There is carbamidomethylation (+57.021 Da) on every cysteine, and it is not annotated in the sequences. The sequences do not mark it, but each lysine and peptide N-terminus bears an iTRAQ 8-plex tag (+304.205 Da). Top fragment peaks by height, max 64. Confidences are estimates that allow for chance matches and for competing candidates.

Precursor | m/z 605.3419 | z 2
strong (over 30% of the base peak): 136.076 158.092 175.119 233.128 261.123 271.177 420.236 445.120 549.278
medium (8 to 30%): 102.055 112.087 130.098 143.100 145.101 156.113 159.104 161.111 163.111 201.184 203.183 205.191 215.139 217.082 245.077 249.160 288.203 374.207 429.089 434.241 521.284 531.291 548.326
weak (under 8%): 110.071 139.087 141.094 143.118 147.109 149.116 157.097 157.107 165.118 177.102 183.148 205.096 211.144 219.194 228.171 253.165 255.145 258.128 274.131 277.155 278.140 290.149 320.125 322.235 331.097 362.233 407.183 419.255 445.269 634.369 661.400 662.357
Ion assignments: 175.12 -> y1 +R, 288.20 -> y2 +L, 548.33 -> y4 +PY, 661.40 -> y5 +L, 420.24 -> b1 +D, 549.28 -> b2 +E, 662.36 -> b3 +L, 157.11 -> y1-H2O, 158.09 -> y1-NH3, 271.18 -> y2-NH3, 434.24 -> y3-NH3, 521.28 -> a2, 634.37 -> a3, 183.15 -> internal-LP-CO, 211.14 -> internal-LP, 233.13 -> internal-PY-CO, 249.16 -> internal-YL-CO, 261.12 -> internal-PY, 277.16 -> internal-YL, 374.21 -> internal-LPY, 102.06 -> Imm-E, 112.09 -> Imm-R-NH3, 136.08 -> Imm-Y
Candidate peptides:
#1 DELPYLR (likely, 75%)
#2 DEIPYLR (long shot, 25%)
I/L variants: identical fragment masses.

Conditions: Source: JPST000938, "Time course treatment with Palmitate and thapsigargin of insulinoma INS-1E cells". This one is from Rattus rattus. Recorded for this sample: material: INS-1E insulinoma cells; strain: INS-1E. Cleaved with trypsin. The mass spectrometer used was LTQ Orbitrap Velos, with HCD as the fragmentation method.